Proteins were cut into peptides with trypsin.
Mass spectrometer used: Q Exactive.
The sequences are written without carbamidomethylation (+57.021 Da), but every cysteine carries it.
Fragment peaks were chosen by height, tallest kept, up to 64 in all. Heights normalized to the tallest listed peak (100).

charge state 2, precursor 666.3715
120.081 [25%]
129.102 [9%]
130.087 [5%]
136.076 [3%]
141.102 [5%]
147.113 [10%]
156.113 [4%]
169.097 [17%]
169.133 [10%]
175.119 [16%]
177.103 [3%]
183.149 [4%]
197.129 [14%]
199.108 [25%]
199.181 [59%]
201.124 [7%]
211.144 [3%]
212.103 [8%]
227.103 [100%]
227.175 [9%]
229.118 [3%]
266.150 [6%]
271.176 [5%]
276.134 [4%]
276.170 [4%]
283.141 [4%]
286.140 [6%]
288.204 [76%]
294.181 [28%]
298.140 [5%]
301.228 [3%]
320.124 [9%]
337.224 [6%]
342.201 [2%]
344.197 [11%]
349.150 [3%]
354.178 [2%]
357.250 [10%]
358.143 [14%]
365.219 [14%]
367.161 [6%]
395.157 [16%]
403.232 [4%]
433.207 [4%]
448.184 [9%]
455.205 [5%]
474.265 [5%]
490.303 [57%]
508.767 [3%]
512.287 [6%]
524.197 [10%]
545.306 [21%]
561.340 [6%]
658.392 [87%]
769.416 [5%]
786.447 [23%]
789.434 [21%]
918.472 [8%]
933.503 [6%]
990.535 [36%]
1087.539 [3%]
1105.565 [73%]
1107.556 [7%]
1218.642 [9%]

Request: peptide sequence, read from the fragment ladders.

The precursor at m/z 666.3715, charge 2+, has a neutral mass of 1330.728 Da.

y ions read from the C-terminal end; the starting point is water plus a proton (19.018):
y1 175.119: +156.101 = R
y2 288.204: +113.085 = L/I
y3 403.232: +115.028 = D
y4 474.265: +71.033 = A
y5 545.306: +71.041 = A
y6 658.392: +113.086 = L/I
y7 786.447: +128.055 = Q
y8 933.503: +147.056 = F
y9 990.535: +57.032 = G
y10 1105.565: +115.030 = D
y11 1218.642: +113.077 = L/I
From the final y ion to the full peptide (MH+): 113.09 = L/I

Reading the b ions from the N-terminus, with a proton (1.007) as the start:
b2 227.175: +226.168 = possibly L/I + L/I
b3 342.201: +115.026 = D

matched_peptide = IIDGFQIAADLR; calculated_mass = 1330.725 Da. The mass differences alone cannot distinguish L from I.

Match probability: 99%
Peaks accounted for: 658.392 (y6); 288.204 (y2); 1105.565 (y10); 199.181 (a2); 990.535 (y9); 120.081 (Imm-F); 786.447 (y7); 545.306 (y5); 175.119 (y1); 1218.642 (y11); 227.175 (b2); 320.124 (int DGF); 448.184 (int DGFQ); 201.124 (int ID-CO); 933.503 (y8); 286.140 (int IDG); 769.416 (b7-H2O); 474.265 (y4); 271.176 (y2-NH3); 433.207 (int IDGF); 403.232 (y3); 276.134 (int FQ); 229.118 (int ID); 1087.539 (y10-H2O); 342.201 (b3)